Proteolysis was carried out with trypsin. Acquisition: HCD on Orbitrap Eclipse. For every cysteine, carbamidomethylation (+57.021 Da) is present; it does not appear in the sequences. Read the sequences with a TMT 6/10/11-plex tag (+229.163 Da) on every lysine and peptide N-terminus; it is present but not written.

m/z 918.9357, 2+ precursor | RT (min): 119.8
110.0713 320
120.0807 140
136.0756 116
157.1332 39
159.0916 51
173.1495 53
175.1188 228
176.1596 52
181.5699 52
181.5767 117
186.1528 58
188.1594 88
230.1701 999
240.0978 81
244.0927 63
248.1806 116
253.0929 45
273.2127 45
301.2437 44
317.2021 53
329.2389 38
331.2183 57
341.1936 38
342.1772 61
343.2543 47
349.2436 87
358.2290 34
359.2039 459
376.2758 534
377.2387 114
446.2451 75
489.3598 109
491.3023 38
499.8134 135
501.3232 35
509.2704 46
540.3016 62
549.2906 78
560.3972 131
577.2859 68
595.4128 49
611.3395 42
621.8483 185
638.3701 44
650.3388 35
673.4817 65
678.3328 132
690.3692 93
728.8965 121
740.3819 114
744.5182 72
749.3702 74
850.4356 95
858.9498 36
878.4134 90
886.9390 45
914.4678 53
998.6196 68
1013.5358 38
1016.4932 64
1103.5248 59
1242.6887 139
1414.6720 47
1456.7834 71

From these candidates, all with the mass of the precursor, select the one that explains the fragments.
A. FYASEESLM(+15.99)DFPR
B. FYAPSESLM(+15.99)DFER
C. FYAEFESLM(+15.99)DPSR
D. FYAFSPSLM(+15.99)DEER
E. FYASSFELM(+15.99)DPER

Choice C, FYAEFESLM(+15.99)DPSR. How many b and y ions does each candidate match? 4 for A, 4 for B, 8 for C, 4 for D and 4 for E.

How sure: near certain
Assigned peaks: 175.1188 y1+ +R, 359.2039 y3+ +PS, 377.2387 b1+ +F, 540.3016 b2+ +Y, 611.3395 b3+ +A, 740.3819 b4+ +E, 1016.4932 b6+ +FE, 1103.5248 b7+ +S, 341.1936 y3-H2O+, 342.1772 y3-NH3+, 1414.6720 b10-CH4SO+, 349.2436 a1+, 886.9390 prec-CH4SO++, 120.0807 imm F, 136.0756 imm Y, 230.1701 intact tag